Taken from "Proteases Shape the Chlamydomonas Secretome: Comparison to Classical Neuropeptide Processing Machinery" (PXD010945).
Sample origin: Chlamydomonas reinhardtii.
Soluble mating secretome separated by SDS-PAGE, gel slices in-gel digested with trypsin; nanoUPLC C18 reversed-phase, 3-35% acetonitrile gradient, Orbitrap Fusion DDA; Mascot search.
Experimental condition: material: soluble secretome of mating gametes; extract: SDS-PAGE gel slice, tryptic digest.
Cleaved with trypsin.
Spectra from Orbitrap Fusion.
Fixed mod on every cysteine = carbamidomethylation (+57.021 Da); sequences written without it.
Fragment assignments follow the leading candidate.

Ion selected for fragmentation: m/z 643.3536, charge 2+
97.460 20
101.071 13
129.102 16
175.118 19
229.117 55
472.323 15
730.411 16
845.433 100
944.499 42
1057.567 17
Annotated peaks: {"175.118": "y1", "229.117": "b2", "472.323": "y4", "730.411": "y6", "845.433": "y7", "944.499": "y8"}
Best hit: LDLVDEEALIR
Match confidence: 99%
Chemical formula: C56H96N14O20; Theoretical neutral mass: 1284.6925 Da; Precursor error: +0.1 ppm; Share of listed intensity explained: 79%; Measured neutral mass: 1284.693 Da; Stretches of unproven order: L1-D2, A8-I10